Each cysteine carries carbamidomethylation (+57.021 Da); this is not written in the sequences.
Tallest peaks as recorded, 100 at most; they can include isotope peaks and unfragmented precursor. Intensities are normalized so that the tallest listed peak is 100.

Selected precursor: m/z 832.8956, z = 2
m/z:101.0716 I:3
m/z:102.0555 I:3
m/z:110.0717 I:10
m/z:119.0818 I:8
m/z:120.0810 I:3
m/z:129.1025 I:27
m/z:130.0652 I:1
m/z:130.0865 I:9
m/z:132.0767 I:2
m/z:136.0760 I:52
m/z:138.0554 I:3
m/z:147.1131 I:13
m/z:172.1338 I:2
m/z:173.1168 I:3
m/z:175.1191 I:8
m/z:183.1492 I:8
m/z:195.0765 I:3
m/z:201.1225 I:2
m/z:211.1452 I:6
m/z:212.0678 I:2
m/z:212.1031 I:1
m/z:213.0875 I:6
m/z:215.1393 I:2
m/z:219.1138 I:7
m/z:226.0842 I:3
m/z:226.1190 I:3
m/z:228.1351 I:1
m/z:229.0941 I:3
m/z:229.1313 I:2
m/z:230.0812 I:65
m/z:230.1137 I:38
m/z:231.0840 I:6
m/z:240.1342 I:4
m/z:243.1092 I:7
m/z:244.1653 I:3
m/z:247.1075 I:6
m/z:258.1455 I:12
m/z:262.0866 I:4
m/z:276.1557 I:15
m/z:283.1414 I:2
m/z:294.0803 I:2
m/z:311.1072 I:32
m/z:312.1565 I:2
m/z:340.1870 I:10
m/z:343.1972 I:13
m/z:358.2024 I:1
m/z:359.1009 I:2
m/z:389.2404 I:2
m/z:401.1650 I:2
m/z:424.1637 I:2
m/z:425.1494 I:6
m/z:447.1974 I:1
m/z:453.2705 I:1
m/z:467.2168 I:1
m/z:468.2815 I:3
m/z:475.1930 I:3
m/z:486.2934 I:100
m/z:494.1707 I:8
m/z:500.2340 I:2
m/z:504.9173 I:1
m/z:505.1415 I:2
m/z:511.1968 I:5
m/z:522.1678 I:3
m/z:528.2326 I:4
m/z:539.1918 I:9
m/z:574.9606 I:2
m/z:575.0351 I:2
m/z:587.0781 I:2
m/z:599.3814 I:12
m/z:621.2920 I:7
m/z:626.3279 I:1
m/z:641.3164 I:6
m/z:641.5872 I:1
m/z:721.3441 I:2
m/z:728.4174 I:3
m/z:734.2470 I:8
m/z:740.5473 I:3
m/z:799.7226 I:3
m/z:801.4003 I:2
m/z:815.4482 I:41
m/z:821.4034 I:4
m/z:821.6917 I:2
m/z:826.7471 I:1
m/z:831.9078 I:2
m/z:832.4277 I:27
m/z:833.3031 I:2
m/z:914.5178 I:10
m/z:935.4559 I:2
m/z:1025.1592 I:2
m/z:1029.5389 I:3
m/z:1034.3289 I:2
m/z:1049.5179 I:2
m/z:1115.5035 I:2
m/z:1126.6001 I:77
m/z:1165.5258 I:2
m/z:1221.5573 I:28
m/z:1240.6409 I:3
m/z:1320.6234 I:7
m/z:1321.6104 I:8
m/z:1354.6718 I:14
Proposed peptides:
1) YM[+15.9949]NNPDVSELPIEK	99%
Mods: oxidation on M2
Precursor mass error: +0.2 ppm
Protein: U-box domain-containing protein (Tb03.25B21.20, Q57XK6)
Species: Trypanosoma brucei
Neutral mass: 1663.777 Da
Annotation:
m/z 147.1131: y1
m/z 276.1557: y2
m/z 389.2404: y3
m/z 486.2934: y4
m/z 599.3814: y5
m/z 728.4174: y6
m/z 815.4482: y7
m/z 914.5178: y8
m/z 1029.5389: y9
m/z 1126.6001: y10
m/z 1240.6409: y11
m/z 1354.6718: y12
m/z 311.1072: b2
m/z 425.1494: b3
m/z 539.1918: b4
m/z 129.1025: y1-H2O
m/z 130.0865: y1-NH3
m/z 258.1455: y2-H2O
m/z 468.2815: y4-H2O
m/z 247.1075: b2-CH4SO
m/z 475.1930: b4-CH4SO
m/z 522.1678: b4-NH3
m/z 734.2470: b6-NH3
m/z 1115.5035: b10-CH4SO
m/z 511.1968: a4
m/z 183.1492: internal LP-CO
m/z 211.1452: internal LP
m/z 212.1031: internal NP
m/z 213.0875: internal PD
m/z 229.0941: internal NN
m/z 262.0866: internal M[+15.9949]N
m/z 312.1565: internal PDV
m/z 340.1870: internal ELP
m/z 453.2705: internal ELPI
m/z 528.2326: internal PDVSE
m/z 641.3164: internal PDVSEL
m/z 102.0555: Imm-E
m/z 136.0760: Imm-Y

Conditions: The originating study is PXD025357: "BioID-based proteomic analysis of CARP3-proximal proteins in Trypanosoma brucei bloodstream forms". In terms of species, the sample is from Trypanosoma brucei. Recorded for this sample: material: cells; time: bloodstream form. The proteins underwent trypsin digestion. Measurements were performed with Q Exactive as the instrument. Fragment m/z values are singly charged equivalents where a charge could be assigned, and as recorded otherwise.